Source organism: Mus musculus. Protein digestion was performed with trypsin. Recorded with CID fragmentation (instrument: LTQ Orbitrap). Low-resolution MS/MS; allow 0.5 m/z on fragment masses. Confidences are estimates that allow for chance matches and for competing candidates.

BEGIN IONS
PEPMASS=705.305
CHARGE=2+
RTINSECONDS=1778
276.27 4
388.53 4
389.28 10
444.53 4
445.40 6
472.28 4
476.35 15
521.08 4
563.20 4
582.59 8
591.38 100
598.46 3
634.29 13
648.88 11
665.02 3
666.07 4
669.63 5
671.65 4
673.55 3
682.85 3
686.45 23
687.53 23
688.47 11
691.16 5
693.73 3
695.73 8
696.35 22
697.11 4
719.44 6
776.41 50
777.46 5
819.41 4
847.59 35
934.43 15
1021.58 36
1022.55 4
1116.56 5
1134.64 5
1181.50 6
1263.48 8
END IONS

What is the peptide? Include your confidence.
1) LDC[Carbamidomethyl]C[Propionamide]AGQDSLEK, probable

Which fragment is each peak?
276.27 -> y2 | 389.28 -> y3 or b3 | 476.35 -> y4 | 563.20 -> b4 | 582.59 -> y10-H2O++ | 591.38 -> y5 | 634.29 -> b5 | 648.88 -> y11++ | 696.35 -> prec-H2O++ | 719.44 -> y6 | 776.41 -> y7 | 777.46 -> y7 M+1 | 819.41 -> b7 | 847.59 -> y8 | 934.43 -> b8 | 1021.58 -> y9 | 1022.55 -> y9 M+1 | 1116.56 -> b10-H2O | 1134.64 -> b10 | 1181.50 -> y10 | 1263.48 -> b11

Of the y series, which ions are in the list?
y2, y4, y5, y6, y7, y8, y9, y10 and y11.

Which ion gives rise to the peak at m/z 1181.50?
Peak m/z 1181.50 -> y10: the last 10 residues (CCAGQDSLEK), charge 1+.

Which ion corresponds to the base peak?
Peak m/z 591.38 -> y5: the last 5 residues (DSLEK), charge 1+.

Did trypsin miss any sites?
No, none.